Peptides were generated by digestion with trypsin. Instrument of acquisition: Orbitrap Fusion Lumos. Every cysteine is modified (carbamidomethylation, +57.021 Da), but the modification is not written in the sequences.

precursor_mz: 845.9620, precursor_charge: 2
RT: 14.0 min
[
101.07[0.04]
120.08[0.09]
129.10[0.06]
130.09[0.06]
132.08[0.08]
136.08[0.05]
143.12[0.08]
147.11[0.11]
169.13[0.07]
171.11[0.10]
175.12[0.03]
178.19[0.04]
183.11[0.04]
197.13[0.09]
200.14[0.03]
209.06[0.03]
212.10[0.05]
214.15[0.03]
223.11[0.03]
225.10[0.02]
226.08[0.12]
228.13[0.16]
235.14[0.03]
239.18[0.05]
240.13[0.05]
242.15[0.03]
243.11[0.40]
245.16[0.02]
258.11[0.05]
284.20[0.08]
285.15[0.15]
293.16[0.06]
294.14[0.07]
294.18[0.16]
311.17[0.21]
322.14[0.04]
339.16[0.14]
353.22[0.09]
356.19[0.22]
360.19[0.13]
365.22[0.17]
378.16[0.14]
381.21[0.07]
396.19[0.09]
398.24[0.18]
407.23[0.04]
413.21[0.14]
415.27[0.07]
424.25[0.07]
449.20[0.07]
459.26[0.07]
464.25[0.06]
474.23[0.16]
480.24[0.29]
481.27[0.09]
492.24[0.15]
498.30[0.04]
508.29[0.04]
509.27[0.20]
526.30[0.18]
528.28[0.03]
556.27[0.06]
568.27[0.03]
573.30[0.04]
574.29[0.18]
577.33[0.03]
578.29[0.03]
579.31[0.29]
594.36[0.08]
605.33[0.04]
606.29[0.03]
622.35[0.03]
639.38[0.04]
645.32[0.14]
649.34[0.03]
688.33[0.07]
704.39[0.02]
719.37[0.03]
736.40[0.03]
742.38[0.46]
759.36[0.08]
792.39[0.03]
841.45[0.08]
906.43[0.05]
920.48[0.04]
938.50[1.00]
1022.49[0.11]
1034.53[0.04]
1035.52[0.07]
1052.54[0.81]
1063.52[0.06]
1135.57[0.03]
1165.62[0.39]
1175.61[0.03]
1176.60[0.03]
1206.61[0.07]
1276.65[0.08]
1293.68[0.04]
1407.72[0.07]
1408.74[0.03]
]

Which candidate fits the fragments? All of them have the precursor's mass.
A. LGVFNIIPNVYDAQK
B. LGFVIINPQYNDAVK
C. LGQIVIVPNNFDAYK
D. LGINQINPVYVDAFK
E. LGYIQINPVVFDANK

D, i.e. LGINQINPVYVDAFK. b and y ions with a match: 2 for A, 2 for B, 3 for C, 17 for D and 2 for E.

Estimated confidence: 99%
Peaks accounted for:
101.07  Q immonium
120.08  F immonium
129.10  y1-H2O
130.09  y1-NH3
136.08  Y immonium
143.12  a2
147.11  y1
169.13  internal-PV-CO
171.11  b2
197.13  internal-PV
200.14  internal-IN-CO
212.10  internal-NP
214.15  internal-QI-CO
228.13  internal-IN
242.15  internal-QI
243.11  internal-NQ
284.20  b3
285.15  internal-GIN
294.18  y2
311.17  internal-NPV
356.19  internal-INQ
360.19  internal-PVY
365.22  y3
378.16  internal-YVD
381.21  b4-NH3
398.24  b4
413.21  internal-GINQ
424.25  internal-INPV
449.20  internal-YVDA
459.26  internal-PVYV
474.23  internal-NPVY
480.24  y4
498.30  a5
508.29  b5-H2O
509.27  b5-NH3
526.30  b5
574.29  internal-PVYVD
579.31  y5
622.35  b6-NH3
639.38  b6
645.32  internal-PVYVDA
736.40  b7-NH3
742.38  y6
841.45  y7
920.48  y8-H2O
938.50  y8
1034.53  y9-H2O
1035.52  y9-NH3
1052.54  y9
1165.62  y10
1276.65  y11-NH3
1293.68  y11
1407.72  y12